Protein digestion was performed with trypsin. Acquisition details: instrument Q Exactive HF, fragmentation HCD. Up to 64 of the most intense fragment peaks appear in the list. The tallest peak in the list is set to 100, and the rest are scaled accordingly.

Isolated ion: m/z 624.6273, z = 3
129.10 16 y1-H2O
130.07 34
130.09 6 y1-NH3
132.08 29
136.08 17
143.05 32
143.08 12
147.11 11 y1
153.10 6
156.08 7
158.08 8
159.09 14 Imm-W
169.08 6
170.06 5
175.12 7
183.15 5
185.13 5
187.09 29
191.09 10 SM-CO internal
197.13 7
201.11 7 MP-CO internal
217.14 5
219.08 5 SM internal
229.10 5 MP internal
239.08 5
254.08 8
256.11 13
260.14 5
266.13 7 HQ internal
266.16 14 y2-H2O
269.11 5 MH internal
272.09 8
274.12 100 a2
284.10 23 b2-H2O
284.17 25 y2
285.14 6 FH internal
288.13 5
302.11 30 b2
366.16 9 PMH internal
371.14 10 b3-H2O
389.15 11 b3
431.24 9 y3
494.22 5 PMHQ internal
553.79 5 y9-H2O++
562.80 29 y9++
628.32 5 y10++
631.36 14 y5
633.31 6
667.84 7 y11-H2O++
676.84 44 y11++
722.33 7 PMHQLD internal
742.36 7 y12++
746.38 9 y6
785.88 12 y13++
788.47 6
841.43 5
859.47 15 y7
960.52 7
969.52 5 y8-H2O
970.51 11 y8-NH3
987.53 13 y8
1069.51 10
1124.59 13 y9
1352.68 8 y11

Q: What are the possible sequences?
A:
1) DWSMPMHQLDSLFHK [confident]

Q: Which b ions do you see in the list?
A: b2 and b3.